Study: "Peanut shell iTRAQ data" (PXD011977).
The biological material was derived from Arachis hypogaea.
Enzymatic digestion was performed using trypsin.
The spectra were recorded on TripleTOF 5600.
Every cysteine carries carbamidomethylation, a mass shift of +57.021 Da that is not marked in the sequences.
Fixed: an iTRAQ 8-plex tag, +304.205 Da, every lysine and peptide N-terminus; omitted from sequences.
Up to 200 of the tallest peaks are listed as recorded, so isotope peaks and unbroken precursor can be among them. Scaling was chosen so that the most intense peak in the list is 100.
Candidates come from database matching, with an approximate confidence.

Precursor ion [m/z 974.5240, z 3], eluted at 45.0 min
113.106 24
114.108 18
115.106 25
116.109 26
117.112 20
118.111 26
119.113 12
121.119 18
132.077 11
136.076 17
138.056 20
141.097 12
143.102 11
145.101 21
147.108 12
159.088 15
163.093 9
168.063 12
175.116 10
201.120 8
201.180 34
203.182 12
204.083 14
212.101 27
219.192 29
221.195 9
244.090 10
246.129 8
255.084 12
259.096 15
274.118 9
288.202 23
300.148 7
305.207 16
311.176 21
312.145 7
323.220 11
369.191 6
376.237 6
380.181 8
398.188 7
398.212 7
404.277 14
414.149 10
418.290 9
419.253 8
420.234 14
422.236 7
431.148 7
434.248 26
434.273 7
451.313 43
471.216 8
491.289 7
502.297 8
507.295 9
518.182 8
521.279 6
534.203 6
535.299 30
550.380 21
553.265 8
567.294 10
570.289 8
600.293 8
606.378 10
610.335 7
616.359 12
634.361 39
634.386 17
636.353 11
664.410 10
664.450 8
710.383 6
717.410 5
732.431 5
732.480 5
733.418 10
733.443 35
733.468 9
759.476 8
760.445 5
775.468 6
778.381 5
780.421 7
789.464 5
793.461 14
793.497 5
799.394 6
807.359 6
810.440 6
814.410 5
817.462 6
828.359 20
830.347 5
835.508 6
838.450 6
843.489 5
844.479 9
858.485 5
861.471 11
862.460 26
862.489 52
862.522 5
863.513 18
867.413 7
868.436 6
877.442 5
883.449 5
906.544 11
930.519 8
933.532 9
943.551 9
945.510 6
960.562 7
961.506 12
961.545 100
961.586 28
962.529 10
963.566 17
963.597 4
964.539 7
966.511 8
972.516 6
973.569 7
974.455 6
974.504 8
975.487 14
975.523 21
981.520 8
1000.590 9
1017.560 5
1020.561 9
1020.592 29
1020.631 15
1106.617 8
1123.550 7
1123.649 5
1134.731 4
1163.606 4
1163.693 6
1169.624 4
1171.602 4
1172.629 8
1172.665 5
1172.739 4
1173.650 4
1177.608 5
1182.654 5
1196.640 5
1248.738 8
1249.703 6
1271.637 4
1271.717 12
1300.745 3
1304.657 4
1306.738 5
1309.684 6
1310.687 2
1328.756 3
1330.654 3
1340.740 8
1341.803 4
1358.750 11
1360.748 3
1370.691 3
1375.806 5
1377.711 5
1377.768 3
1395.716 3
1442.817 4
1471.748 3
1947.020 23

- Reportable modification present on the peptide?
  Nope.

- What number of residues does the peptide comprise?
  The peptide has 21 residues.

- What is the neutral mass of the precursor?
  (m/z − 1.00728) × 3 = 2920.550 Da.

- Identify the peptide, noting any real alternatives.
  ETVVEVPNVSWEDIGGLENVK [99%]

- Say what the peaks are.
  451.313	y(1) +K
550.380	y(2) +V
664.410	y(3) +N
793.461	y(4) +E
906.544	y(5) +L
963.566	y(6) +G
1020.592	y(7) +G
1377.711	y(10) +EDI
434.248	b(1) +E
535.299	b(2) +T
634.361	b(3) +V
733.443	b(4) +V
862.489	b(5) +E
961.545	b(6) +V
1172.629	b(8) +PN
1271.717	b(9) +V
1358.750	b(10) +S
502.297	y(7)-NH3²⁺
616.359	b(3)-H2O
844.479	b(5)-H2O
943.551	b(6)-H2O
1340.740	b(10)-H2O
507.295	a(2)
606.378	a(3)
431.148	internal WED
518.182	internal SWED
159.088	immonium W
305.207	whole tag
113.106	tag reporter
114.108	tag reporter
115.106	tag reporter
116.109	tag reporter
117.112	tag reporter
118.111	tag reporter
119.113	tag reporter
121.119	tag reporter

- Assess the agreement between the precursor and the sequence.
  Taking 974.5287 as the calculated m/z, the error equals -4.8 ppm.